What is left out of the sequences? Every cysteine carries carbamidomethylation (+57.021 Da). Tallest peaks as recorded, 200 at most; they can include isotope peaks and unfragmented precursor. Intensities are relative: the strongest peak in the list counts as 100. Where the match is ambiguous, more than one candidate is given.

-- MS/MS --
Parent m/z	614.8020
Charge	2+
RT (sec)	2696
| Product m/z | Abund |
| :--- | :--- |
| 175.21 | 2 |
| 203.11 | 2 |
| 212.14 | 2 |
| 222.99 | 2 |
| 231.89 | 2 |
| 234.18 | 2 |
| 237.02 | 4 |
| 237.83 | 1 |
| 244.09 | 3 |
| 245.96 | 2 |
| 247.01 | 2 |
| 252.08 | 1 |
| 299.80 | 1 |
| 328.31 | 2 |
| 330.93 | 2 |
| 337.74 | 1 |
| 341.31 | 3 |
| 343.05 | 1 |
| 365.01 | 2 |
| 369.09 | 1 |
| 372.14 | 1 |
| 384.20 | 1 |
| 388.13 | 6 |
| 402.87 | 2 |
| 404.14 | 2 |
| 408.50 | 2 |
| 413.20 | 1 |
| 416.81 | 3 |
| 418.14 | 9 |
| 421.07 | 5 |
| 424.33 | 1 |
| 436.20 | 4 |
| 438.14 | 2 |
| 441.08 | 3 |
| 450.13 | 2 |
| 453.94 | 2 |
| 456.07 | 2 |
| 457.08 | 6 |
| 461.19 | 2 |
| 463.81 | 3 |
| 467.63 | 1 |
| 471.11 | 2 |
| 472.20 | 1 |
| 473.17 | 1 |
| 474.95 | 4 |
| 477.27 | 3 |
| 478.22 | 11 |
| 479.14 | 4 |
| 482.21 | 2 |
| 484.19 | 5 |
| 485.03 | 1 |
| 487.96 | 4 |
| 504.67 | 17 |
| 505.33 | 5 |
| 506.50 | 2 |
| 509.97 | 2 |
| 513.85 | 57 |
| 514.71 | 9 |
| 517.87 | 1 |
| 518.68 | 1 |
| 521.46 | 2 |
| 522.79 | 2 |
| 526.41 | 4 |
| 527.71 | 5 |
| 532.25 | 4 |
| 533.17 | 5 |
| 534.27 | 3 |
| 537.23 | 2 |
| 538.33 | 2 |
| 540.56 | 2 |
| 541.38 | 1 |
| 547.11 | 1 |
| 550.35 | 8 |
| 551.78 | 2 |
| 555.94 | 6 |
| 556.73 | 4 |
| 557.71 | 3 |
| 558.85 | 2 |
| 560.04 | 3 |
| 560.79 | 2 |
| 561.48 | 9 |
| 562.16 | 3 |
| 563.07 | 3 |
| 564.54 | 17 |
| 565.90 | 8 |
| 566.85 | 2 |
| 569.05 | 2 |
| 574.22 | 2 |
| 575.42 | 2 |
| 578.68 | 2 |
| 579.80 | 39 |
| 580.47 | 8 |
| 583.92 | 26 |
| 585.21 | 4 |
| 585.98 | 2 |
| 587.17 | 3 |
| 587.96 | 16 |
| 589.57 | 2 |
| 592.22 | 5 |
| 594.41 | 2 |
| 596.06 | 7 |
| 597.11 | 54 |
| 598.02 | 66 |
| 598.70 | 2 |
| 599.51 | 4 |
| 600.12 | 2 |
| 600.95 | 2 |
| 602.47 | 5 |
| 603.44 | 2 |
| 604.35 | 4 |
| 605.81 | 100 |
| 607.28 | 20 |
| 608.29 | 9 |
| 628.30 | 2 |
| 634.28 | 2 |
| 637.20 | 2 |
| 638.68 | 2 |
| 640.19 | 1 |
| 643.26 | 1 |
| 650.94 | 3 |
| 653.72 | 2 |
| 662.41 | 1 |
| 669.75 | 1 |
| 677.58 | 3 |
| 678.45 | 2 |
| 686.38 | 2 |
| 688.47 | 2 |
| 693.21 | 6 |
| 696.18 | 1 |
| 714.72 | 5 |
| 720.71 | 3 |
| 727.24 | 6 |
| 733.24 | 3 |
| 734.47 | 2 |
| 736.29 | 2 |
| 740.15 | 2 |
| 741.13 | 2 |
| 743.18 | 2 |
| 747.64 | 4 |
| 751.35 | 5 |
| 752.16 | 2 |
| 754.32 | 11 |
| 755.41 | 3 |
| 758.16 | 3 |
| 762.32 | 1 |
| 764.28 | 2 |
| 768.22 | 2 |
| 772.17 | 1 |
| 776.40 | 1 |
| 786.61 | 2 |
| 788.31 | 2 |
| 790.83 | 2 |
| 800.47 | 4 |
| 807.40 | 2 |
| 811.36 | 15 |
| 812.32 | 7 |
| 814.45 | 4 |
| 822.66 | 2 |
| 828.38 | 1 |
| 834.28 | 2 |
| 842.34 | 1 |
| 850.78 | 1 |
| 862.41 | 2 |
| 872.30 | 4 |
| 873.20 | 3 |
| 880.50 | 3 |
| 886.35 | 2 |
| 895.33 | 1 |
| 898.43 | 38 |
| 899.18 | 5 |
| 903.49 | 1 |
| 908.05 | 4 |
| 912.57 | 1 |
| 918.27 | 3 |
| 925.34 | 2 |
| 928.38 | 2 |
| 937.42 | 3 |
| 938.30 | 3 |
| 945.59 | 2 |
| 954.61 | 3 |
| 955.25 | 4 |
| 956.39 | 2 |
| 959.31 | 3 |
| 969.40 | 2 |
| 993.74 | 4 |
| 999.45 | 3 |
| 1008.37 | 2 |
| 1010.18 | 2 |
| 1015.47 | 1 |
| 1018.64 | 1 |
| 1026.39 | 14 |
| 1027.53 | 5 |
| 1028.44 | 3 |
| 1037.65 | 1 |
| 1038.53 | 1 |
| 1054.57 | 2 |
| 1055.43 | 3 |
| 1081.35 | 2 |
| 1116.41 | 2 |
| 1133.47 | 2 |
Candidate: TTQSGFEGFVR
Confidence: 99%
PTMs: none; Calculated monoisotopic mass: 1227.5884 Da; Precursor mass error: +0.9 ppm; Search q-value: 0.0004; Measured neutral mass: 1227.589 Da; Order not shown by the fragments: G8-R11
Explained peaks: b2 at 203.11, y3-NH3 at 404.14, b4 at 418.14, y4-NH3 at 461.19, y4 at 478.22, y4 isotope at 479.14, y9-H2O++ at 504.67, y9++ at 513.85, y10++ at 564.54, p-H2O++ at 605.81, y5 at 607.28, y5 isotope at 608.29, b7-H2O at 733.24, y6-H2O at 736.29, b7 at 751.35, b7 isotope at 752.16, y6 at 754.32, y6 isotope at 755.41, y7 at 811.36, y7 isotope at 812.32, y8 at 898.43, b9-H2O at 937.42, b9-NH3 at 938.30, y9 at 1026.39, y9 isotope at 1027.53

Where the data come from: Protease used: trypsin. The method of fragmentation was CID. Fragments were measured at unit resolution, so match them within 0.5 m/z.